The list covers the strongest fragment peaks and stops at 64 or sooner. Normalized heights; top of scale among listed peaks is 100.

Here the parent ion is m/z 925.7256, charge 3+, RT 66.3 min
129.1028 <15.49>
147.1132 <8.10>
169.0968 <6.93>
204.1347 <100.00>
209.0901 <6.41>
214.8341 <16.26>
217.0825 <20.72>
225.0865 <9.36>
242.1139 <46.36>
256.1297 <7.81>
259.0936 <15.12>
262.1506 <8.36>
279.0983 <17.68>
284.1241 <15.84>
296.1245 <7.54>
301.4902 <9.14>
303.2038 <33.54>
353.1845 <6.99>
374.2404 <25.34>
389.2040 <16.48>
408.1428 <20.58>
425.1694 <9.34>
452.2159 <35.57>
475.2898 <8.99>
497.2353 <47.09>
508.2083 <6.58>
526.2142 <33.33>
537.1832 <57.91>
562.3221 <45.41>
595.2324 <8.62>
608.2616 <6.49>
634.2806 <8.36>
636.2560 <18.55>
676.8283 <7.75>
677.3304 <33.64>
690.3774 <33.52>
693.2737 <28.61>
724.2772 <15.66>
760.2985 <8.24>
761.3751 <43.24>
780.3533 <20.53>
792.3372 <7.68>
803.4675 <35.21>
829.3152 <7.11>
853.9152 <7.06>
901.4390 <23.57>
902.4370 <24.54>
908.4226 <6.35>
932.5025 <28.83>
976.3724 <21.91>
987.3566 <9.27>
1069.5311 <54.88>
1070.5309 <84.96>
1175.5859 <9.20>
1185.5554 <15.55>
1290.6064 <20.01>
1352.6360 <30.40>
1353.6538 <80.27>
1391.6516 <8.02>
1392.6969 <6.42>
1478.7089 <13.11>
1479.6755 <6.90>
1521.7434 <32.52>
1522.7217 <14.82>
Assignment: EPSETSESESSM[Oxidation]STDDQELQSTAVGK (prob. 0.99)
Modifications: oxidation on M12; Molecular formula: C108H175N29O54S; Precursor error: -0.4 ppm; Matched intensity: 33%; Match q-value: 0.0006; From protein: SON DNA and RNA binding protein (SON, A0A8V0YE42); Protein positions: 1214-1239
Annotated peaks: y1-H2O+ = 129.10, y1+ = 147.11, y2+ = 204.13, b2-H2O+ = 209.09, b3-H2O+ = 296.12, y3+ = 303.20, y4+ = 374.24, b4-H2O+ = 425.17, y5+ = 475.29, b5-H2O+ = 526.21, y6+ = 562.32, y7+ = 690.38, b7+ = 760.30, y8+ = 803.47, b8-H2O+ = 829.32, y9+ = 932.50, b9+ = 976.37, y11+ = 1175.59, y12+ = 1290.61, y13+ = 1391.65, y14+ = 1478.71

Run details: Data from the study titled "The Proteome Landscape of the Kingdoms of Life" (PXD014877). Sample details: organism: Gallus gallus; fraction: high-pH fraction 7. Protease for the digest: trypsin. MS/MS on Q Exactive, fragmentation by HCD.